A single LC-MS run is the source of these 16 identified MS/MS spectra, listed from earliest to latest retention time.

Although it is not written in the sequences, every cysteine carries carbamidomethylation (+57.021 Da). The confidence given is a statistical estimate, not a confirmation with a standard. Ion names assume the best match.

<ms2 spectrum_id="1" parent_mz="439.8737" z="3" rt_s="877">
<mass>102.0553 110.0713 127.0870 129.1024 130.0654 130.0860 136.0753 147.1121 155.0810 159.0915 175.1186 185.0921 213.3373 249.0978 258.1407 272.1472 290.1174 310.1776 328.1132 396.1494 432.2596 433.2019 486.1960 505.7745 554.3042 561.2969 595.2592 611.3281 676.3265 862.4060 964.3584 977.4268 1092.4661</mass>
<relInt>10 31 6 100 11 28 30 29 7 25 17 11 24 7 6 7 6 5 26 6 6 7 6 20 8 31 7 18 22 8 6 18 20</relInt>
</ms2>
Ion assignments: 147.11 (y1 +K), 432.26 (y3 +RE), 561.30 (y4 +E), 676.33 (y5 +D), 862.41 (y6 +W), 977.43 (y7 +D), 1092.47 (y8 +D), 595.26 (y9(2+) +P), 129.10 (y1-18), 130.09 (y1-17), 258.14 (y2-18), 272.15 (y4-18(2+)), 328.11 (internal-PDD), 102.06 (Imm-E), 159.09 (Imm-W)
First choice: KPDDWDEREK
How sure: 99%
Could also be: none close
Error: -0.3 ppm | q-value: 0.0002

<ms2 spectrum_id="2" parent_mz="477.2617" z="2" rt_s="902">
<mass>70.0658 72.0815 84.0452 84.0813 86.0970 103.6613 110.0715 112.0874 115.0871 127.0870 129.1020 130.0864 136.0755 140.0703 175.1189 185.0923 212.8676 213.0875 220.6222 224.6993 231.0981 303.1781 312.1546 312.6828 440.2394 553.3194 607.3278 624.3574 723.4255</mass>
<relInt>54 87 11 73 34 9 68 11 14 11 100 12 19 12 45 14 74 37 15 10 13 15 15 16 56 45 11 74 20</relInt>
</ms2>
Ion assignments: 175.12 (y1 +R), 303.18 (y2 +Q), 440.24 (y3 +H), 553.32 (y4 +L), 624.36 (y5 +A), 312.68 (y5(2+)), 723.43 (y6 +V), 231.10 (b2 +ET), 607.33 (y5-17), 213.09 (b2-18), 312.15 (b3-18), 72.08 (Imm-V), 84.05 (Imm-E-18), 86.10 (Imm-L/I), 110.07 (Imm-H), 112.09 (Imm-R-17)
First choice: ETVALHQR
How sure: 99%
Could also be: none close
Error: -0.2 ppm | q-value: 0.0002

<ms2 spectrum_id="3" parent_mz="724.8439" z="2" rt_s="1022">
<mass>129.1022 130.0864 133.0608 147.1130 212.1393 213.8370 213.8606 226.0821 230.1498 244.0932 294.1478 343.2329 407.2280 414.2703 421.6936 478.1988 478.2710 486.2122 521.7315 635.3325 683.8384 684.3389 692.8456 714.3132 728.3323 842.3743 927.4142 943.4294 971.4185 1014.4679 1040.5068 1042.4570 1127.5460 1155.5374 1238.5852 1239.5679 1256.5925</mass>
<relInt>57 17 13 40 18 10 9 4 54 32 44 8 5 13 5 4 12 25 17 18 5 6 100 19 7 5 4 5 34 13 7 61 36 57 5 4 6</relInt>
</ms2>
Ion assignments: 147.11 (y1 +K), 294.15 (y2 +M(+15.99)), 407.23 (y3 +L), 478.27 (y4 +A), 244.09 (b2 +DQ), 714.31 (b6), 842.37 (b7 +Q), 421.69 (b7(2+)), 971.42 (b8 +E), 486.21 (b8(2+)), 1042.46 (b9 +A), 521.73 (b9(2+)), 1155.54 (b10 +L), 129.10 (y1-18), 130.09 (y1-17), 230.15 (y2-64), 343.23 (y3-64), 414.27 (y4-64), 226.08 (b2-18), 1238.59 (b11-64), 943.43 (a8), 1127.55 (a10), 692.85 (precursor-64(2+))
First choice: DQAQRDQEALM(+15.99)K
How sure: 99%
Could also be: none close
Error: +0.5 ppm | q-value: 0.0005

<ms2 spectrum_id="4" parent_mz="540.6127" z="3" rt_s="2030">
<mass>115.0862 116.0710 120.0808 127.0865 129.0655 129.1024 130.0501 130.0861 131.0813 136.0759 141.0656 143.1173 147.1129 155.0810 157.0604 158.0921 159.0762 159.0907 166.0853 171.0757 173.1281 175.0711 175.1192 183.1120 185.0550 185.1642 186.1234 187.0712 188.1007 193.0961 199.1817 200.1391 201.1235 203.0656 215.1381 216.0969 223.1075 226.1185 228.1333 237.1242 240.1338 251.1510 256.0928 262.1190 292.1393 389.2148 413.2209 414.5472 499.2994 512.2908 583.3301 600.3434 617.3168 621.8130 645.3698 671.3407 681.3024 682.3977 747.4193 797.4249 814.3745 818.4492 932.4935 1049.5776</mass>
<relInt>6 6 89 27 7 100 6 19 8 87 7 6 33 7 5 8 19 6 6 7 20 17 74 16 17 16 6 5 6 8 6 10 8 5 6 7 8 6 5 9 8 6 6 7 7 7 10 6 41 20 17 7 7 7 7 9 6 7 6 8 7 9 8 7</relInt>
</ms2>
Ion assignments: 175.12 (y1 +R), 499.30 (y5), 600.34 (y6 +T), 747.42 (y7 +F), 818.45 (y8 +A), 932.49 (y9 +N), 216.10 (b2 +NT), 158.09 (y1-17), 583.33 (y6-17), 188.10 (a2), 228.13 (internal-GGL), 120.08 (Imm-F)
First choice: NTTAGDKNAFTPGGLR
How sure: 90%
Could also be: none close
Error: +6.1 ppm | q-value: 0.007

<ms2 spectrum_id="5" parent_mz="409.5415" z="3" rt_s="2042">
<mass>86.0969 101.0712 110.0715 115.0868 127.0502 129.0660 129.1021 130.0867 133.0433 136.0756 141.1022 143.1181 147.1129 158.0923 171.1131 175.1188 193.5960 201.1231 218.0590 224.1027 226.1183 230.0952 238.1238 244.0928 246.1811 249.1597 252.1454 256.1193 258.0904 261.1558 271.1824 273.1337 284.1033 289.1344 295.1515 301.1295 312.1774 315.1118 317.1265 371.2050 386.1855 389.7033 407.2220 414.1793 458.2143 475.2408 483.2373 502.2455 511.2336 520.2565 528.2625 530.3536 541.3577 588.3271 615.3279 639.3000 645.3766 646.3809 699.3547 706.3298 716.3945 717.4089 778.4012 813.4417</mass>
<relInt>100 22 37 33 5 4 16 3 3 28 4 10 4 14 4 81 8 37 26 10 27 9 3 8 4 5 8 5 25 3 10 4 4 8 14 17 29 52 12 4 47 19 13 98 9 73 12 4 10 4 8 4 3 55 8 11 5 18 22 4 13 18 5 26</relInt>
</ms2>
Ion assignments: 175.12 (y1 +R), 312.18 (y2 +H), 475.24 (y3 +Y), 238.12 (y3(2+)), 588.33 (y4 +I), 813.44 (y6 +PQ), 407.22 (y6(2+)), 258.09 (b2 +PC), 315.11 (b3 +G), 414.18 (b4 +V), 511.23 (b5 +P), 158.09 (y1-17), 295.15 (y2-17), 458.21 (y3-17), 699.35 (y5-17), 230.10 (a2), 386.19 (a4), 483.24 (a5), 218.06 (internal-CG), 226.12 (internal-PQ), 273.13 (internal-YH-28), 301.13 (internal-YH), 317.13 (internal-CGV), 86.10 (Imm-L/I), 101.07 (Imm-Q), 110.07 (Imm-H), 133.04 (Imm-C(cam)), 136.08 (Imm-Y)
First choice: PCGVPQIYHR
How sure: 99%
Could also be: none close
Error: +0.0 ppm | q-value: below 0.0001

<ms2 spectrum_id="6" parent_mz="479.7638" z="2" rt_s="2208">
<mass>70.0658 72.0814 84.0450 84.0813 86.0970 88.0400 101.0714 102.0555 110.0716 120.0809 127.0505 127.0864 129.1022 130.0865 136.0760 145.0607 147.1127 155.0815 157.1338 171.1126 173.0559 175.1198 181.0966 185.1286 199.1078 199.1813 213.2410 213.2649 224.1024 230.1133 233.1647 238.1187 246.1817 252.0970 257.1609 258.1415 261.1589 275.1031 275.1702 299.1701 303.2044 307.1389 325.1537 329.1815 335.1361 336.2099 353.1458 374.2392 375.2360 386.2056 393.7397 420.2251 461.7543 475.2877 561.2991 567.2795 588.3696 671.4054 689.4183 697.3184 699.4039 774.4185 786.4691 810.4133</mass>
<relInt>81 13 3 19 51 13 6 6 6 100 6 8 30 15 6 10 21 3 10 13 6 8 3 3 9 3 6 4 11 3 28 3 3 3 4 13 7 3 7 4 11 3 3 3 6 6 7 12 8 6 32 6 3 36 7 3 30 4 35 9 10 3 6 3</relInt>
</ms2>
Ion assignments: 147.11 (y1 +K), 246.18 (y2 +V), 303.20 (y3 +G), 374.24 (y4 +A), 475.29 (y5 +T), 588.37 (y6 +L), 689.42 (y7 +T), 786.47 (y8 +P), 393.74 (y8(2+)), 173.06 (b2 +DG), 129.10 (y1-18), 130.09 (y1-17), 671.41 (y7-18), 336.21 (y7-18(2+)), 252.10 (b3-18), 353.15 (b4-18), 567.28 (b6-18), 88.04 (a1), 145.06 (a2), 127.09 (internal-GP-28), 155.08 (internal-GP), 171.11 (internal-PT-28), 181.10 (internal-PT-18), 199.11 (internal-PT), 230.11 (internal-TAG), 329.18 (internal-TAGV), 70.07 (Imm-P), 72.08 (Imm-V), 84.08 (Imm-K-17), 86.10 (Imm-L/I)
First choice: DGPTLTAGVK
How sure: 99%
Could also be: none close
Error: -0.1 ppm | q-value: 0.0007

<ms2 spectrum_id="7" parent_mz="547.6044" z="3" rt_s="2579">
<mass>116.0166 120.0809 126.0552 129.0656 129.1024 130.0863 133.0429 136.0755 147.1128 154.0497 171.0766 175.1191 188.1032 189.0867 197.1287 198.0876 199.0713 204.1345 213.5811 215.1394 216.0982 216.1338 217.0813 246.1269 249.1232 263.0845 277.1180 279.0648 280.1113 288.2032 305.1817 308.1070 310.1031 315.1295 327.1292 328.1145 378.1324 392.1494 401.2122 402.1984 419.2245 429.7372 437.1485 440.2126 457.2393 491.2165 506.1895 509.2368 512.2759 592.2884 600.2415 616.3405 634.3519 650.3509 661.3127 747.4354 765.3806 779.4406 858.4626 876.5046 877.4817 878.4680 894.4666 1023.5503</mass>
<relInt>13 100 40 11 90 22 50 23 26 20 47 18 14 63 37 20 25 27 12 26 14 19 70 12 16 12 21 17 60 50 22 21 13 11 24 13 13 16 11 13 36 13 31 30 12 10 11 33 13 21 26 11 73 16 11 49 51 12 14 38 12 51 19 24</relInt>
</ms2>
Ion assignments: 147.11 (y1 +K), 204.13 (y2 +G), 305.18 (y3 +T), 419.22 (y4 +N), 634.35 (y6 +SK), 747.44 (y7 +L), 1023.55 (y9 +FE), 512.28 (y9(2+)), 592.29 (y10(2+) +C), 216.10 (b2 +QS), 129.10 (y1-18), 130.09 (y1-17), 401.21 (y4-18), 402.20 (y4-17), 616.34 (y6-18), 858.46 (y8-18), 429.74 (y8-18(2+)), 198.09 (b2-18), 199.07 (b2-17), 327.13 (b3-18), 328.11 (b3-17), 440.21 (b4-18), 600.24 (b5-18), 188.10 (a2), 437.15 (internal-CFE), 120.08 (Imm-F), 133.04 (Imm-C(cam))
First choice: QSEICFELSKNTGK
How sure: 99%
Could also be: none close
Error: +2.3 ppm | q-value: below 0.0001

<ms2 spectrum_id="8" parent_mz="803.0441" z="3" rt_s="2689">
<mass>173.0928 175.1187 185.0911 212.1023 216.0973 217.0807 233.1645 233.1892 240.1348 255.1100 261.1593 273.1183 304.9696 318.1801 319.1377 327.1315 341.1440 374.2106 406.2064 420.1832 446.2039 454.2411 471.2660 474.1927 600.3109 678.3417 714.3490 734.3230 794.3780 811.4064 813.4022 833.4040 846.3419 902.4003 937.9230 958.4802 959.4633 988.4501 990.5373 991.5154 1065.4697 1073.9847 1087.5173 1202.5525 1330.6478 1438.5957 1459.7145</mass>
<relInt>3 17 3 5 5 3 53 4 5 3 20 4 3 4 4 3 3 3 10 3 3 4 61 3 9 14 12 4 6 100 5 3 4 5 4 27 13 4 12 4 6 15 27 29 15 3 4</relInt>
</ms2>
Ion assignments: 175.12 (y1 +R), 374.21 (y3 +AQ), 471.27 (y4 +P), 600.31 (y5 +E), 714.35 (y6 +N), 811.41 (y7 +P), 406.21 (y7(2+)), 958.48 (y8 +F), 1087.52 (y9 +E), 1202.55 (y10 +D), 1330.65 (y11 +K), 794.38 (y13(2+) +EQ), 902.40 (y15(2+) +TD), 937.92 (y16(2+) +A), 988.45 (y17(2+) +T), 1073.98 (y19(2+) +GN), 261.16 (b2 +IF), 318.18 (b3 +G), 454.24 (y4-17), 1065.47 (y19-17(2+)), 233.16 (a2), 173.09 (internal-TA), 212.10 (internal-PN), 216.10 (internal-NT), 217.08 (internal-TD), 255.11 (internal-GNT-18), 273.12 (internal-GNT), 319.14 (internal-FGN), 341.14 (internal-PNE)
First choice: IFGNTATDEQKDEFPNEPAQR
How sure: 99%
Could also be: none close
Error: +0.7 ppm | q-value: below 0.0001

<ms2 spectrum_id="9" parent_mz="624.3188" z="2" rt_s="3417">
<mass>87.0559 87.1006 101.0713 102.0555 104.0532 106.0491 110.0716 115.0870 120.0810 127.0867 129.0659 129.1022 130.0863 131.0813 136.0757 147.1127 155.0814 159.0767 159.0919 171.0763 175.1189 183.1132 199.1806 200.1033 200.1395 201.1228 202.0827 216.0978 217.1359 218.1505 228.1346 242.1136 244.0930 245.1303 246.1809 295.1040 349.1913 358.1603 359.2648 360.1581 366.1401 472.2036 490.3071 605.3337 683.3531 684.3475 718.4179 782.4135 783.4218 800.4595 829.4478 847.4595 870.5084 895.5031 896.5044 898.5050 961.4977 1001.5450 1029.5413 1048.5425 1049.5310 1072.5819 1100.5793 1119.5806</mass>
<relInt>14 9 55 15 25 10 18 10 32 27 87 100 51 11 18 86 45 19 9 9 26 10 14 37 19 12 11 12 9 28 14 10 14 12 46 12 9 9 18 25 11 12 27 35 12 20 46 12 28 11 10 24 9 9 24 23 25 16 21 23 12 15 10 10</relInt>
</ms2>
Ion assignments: 147.11 (y1 +K), 246.18 (y2 +V), 359.26 (y3 +I), 490.31 (y4 +M), 605.33 (y5 +D), 718.42 (y6 +L), 847.46 (y7 +E), 961.50 (y8 +N), 1048.54 (y9 +S), 1119.58 (y10 +A), 129.07 (b2 +GA), 200.10 (b3 +A), 129.10 (y1-18), 130.09 (y1-17), 829.45 (y7-18), 101.07 (a2), 131.08 (internal-AS-28), 159.08 (internal-AS), 202.08 (internal-SN), 216.10 (internal-NE-28), 217.14 (internal-MI-28), 244.09 (internal-NE), 245.13 (internal-MI), 358.16 (internal-ELD), 360.16 (internal-LDM), 472.20 (internal-NELD), 87.06 (Imm-N), 102.06 (Imm-E), 104.05 (Imm-M)
First choice: GAASNELDMIVK
How sure: 99%
Could also be: none close
Error: +0.2 ppm | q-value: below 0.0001

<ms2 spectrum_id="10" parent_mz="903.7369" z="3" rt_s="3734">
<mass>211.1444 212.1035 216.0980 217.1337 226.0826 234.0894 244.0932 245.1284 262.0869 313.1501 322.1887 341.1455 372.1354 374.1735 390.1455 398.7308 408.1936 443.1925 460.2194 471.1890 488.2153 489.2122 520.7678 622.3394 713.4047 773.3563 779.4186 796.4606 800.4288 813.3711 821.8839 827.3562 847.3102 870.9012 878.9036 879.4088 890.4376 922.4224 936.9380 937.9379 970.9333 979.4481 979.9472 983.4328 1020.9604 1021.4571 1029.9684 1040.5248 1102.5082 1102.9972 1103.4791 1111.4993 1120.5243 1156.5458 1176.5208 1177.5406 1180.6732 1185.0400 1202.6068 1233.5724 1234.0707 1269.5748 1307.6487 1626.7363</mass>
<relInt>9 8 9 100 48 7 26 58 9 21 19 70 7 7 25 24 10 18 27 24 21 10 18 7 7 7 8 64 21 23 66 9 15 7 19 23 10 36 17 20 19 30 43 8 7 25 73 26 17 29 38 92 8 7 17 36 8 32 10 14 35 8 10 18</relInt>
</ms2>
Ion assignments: 796.46 (y6), 398.73 (y6(2+)), 1040.52 (y8 +ED), 520.77 (y8(2+)), 773.36 (y12(2+)), 821.88 (y13(2+) +P), 878.90 (y14(2+) +N), 922.42 (y15(2+) +S), 979.45 (y16(2+) +N), 1029.97 (y17(2+) +T), 1111.50 (y18(2+) +Y), 1185.04 (y19(2+) +F), 1233.57 (y20(2+) +P), 244.09 (b2 +(+42.01)-SN), 341.15 (b3 +P), 488.22 (b4 +F), 813.37 (y13-17(2+)), 970.93 (y16-17(2+)), 1020.96 (y17-18(2+)), 1021.46 (y17-17(2+)), 1103.00 (y18-17(2+)), 1176.52 (y19-17(2+)), 226.08 (b2-18), 471.19 (b4-17), 216.10 (a2), 313.15 (a3), 460.22 (a4), 212.10 (internal-NP), 217.13 (internal-PF-28), 245.13 (internal-PF), 374.17 (internal-PFE), 408.19 (internal-PFY), 879.41 (y14(2+) isotope), 979.95 (y16(2+) isotope), 1234.07 (y20(2+) isotope)
First choice: (+42.01)-SNPFYTNSNPFENDEDNHTIRR
How sure: 99%
Could also be: none close
Error: +1.4 ppm | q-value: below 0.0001

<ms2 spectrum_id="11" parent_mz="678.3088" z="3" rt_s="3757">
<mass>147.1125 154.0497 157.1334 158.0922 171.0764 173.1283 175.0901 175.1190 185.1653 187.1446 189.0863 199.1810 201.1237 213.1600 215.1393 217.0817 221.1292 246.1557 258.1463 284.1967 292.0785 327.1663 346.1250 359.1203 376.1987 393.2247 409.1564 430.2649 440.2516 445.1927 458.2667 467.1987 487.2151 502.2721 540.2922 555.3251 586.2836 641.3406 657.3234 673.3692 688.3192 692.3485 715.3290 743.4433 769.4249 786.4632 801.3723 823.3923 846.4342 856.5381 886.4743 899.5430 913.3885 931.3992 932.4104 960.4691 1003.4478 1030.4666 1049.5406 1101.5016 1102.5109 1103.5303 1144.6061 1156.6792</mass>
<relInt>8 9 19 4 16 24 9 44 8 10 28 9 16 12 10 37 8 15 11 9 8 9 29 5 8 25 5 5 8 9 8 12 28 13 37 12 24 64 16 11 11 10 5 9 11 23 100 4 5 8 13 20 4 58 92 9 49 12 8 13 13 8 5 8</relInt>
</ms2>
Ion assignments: 175.12 (y1 +R), 246.16 (y2 +A), 393.22 (y3 +F), 540.29 (y4 +F), 641.34 (y5 +T), 801.37 (y6 +C), 932.41 (y7 +M), 1003.45 (y8 +A), 1102.51 (y9 +V), 217.08 (b2 +SE), 346.13 (b3 +E), 445.19 (b4 +V), 688.32 (b6 +KD), 931.40 (b9 +GGE), 1030.47 (b10 +V), 1101.50 (b11 +A), 158.09 (y1-17), 376.20 (y3-17), 913.39 (b9-18), 189.09 (a2), 292.08 (internal-MC), 359.12 (internal-DGGE), 409.16 (internal-CTF)
First choice: SEEVKDGGEVAMCTFFAR
How sure: 99%
Could also be: none close
Error: +0.8 ppm | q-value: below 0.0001

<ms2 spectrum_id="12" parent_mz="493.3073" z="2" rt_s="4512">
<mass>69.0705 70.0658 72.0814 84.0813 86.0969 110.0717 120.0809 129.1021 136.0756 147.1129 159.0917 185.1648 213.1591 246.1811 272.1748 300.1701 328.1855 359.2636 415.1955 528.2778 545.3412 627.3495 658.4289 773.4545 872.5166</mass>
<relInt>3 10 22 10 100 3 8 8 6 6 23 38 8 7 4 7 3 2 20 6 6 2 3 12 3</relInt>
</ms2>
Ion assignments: 147.11 (y1 +K), 246.18 (y2 +V), 359.26 (y3 +I), 545.34 (y4 +W), 658.43 (y5 +L), 773.45 (y6 +D), 872.52 (y7 +V), 213.16 (b2 +IV), 328.19 (b3 +D), 627.35 (b5 +LW), 129.10 (y1-18), 185.16 (a2), 272.17 (internal-LW-28), 300.17 (internal-LW), 415.20 (internal-DLW), 528.28 (internal-DLWI), 72.08 (Imm-V), 84.08 (Imm-K-17), 86.10 (Imm-L/I), 159.09 (Imm-W)
First choice: IVDLWIVK
How sure: 99%
Could also be: none close
Error: -0.8 ppm | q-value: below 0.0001

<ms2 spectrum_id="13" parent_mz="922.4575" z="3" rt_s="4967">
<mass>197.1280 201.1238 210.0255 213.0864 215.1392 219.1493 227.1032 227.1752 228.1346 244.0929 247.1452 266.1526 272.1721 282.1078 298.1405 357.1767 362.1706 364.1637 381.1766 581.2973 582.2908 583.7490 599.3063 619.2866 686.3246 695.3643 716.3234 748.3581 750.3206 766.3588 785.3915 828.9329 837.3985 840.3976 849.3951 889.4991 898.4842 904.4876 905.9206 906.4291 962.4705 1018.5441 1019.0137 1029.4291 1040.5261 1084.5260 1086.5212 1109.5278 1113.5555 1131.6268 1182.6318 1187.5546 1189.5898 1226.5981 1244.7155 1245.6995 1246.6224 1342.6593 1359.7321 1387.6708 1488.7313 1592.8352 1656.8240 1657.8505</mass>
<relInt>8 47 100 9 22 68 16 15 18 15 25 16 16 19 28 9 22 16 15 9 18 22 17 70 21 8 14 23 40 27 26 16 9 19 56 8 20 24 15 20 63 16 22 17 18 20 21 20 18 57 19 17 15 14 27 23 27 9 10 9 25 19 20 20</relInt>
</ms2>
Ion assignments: 750.32 (y6), 849.40 (y7 +V), 962.47 (y8 +I), 1189.59 (y10 +NL), 1246.62 (y11 +G), 1359.73 (y12 +L), 1656.82 (y15 +PEA), 828.93 (y15(2+)), 247.15 (b2 +FV), 362.17 (b3 +D), 1109.53 (b10), 686.32 (y6-64), 785.39 (y7-64), 1182.63 (y11-64), 1342.66 (y12-17), 1592.84 (y15-64), 219.15 (a2), 298.14 (internal-PEA), 582.29 (internal-PEALGN)
First choice: FVDPSVTSFEPEALGNLIVGM(+15.99)DFHK
How sure: 90%
Could also be: none close
Error: +3.2 ppm | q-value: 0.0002

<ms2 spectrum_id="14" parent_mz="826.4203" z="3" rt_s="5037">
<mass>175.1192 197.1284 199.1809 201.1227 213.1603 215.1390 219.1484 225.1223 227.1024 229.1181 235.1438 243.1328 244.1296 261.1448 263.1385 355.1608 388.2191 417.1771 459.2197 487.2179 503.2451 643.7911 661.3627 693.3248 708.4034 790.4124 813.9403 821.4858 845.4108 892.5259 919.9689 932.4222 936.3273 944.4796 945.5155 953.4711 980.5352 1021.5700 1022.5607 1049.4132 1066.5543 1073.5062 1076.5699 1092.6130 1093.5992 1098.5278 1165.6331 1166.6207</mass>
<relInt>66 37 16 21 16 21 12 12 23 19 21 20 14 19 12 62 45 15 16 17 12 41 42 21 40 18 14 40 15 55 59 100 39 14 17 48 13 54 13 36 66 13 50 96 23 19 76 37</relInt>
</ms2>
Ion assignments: 175.12 (y1 +R), 708.40 (y6), 821.49 (y7 +L), 892.53 (y8 +A), 1021.57 (y9 +E), 1092.61 (y10 +A), 417.18 (b8(2+)), 932.42 (b9 +V), 643.79 (b12(2+) +PEQ), 693.32 (b13(2+) +V), 813.94 (y15-18(2+)), 355.16 (internal-PEQ)
First choice: SGHAVHEDVPEQVAEALATFLTR
How sure: 90%
Could also be: none close
Error: +1.8 ppm | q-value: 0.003

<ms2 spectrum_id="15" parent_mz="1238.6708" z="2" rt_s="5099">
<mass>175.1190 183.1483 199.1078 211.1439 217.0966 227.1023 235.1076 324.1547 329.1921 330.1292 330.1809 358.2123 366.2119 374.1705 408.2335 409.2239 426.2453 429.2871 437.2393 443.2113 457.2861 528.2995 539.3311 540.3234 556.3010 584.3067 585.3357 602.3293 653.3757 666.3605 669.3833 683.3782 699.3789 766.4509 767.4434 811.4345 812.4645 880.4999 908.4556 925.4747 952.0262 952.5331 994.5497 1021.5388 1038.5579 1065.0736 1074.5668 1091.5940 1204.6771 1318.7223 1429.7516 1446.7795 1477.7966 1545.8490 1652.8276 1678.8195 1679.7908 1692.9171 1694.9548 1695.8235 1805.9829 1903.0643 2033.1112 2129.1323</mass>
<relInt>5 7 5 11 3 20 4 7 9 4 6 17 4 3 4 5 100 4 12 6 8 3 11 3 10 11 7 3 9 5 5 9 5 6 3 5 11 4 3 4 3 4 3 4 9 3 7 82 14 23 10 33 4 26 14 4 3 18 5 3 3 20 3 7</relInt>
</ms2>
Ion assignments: 175.12 (y1 +R), 329.19 (y3 +PG), 426.25 (y4 +P), 539.33 (y5 +L), 653.38 (y6 +N), 766.45 (y7 +L), 880.50 (y8 +N), 994.55 (y9 +N), 1091.59 (y10 +P), 1204.68 (y11 +L), 1318.72 (y12 +N), 1446.78 (y13 +Q), 1545.85 (y14 +V), 1692.92 (y15 +F), 1805.98 (y16 +L), 1903.06 (y17 +P), 952.03 (y17(2+)), 2129.13 (y19 +PE), 1065.07 (y19(2+)), 235.11 (b2 +FS), 408.23 (y4-18), 409.22 (y4-17), 1074.57 (y10-17), 1429.75 (y13-17), 217.10 (b2-18), 330.18 (b3-18), 183.15 (internal-IP-28), 199.11 (internal-PE-28), 211.14 (internal-IP), 227.10 (internal-PE), 324.15 (internal-PEP), 358.21 (internal-PLF), 437.24 (internal-IPEP), 584.31 (internal-PEPLF), 585.34 (internal-PLFVQ), 666.36 (internal-PNNLNL), 683.38 (internal-PEPLFV), 699.38 (internal-PLFVQN), 952.53 (y17(2+) isotope)
First choice: FSIPEPLFVQNLPNNLNLPPGR
How sure: 99%
Could also be: none close
Error: -0.2 ppm | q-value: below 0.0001

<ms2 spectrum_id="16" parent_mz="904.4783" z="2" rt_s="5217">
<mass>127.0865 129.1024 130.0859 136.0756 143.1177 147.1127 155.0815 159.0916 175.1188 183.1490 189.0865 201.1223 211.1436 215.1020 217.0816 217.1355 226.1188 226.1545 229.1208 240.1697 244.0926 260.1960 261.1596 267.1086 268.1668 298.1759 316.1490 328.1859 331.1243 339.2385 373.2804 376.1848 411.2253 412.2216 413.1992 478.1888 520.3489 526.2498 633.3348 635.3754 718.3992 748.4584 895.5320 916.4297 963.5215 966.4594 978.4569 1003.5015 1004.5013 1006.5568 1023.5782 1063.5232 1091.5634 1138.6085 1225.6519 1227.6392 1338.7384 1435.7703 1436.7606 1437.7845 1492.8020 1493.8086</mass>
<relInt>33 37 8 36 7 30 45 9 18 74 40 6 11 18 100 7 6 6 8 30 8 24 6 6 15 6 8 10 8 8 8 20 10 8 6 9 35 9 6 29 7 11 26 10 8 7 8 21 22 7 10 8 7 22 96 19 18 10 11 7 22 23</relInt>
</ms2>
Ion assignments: 147.11 (y1 +K), 260.20 (y2 +I), 373.28 (y3 +L), 520.35 (y4 +F), 635.38 (y5 +D), 748.46 (y6 +I), 895.53 (y7 +F), 1023.58 (y8 +Q), 1138.61 (y9 +D), 1225.65 (y10 +S), 1338.74 (y11 +I), 1435.77 (y12 +P), 718.40 (y12(2+)), 1492.80 (y13 +G), 217.08 (b2 +SE), 316.15 (b3 +V), 129.10 (y1-18), 130.09 (y1-17), 1006.56 (y8-17), 189.09 (a2), 127.09 (internal-GP-28), 155.08 (internal-GP), 183.15 (internal-PI-28), 201.12 (internal-IS), 211.14 (internal-PI), 244.09 (internal-DQ), 261.16 (internal-FI), 268.17 (internal-GPI), 298.18 (internal-PIS), 331.12 (internal-SDQ), 376.18 (internal-FID), 413.20 (internal-PISD), 478.19 (internal-SDQF), 1493.81 (y13 isotope)
First choice: SEVGPISDQFIDFLIK
How sure: 99%
Could also be: none close
Error: +0.9 ppm | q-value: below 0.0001

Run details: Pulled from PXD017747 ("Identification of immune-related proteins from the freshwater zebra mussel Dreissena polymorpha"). Sample from Dreissena polymorpha. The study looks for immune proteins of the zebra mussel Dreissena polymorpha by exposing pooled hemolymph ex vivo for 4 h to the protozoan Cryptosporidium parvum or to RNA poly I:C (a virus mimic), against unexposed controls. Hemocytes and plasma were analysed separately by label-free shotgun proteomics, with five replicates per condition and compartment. Protease: trypsin. MS used: Q Exactive HF.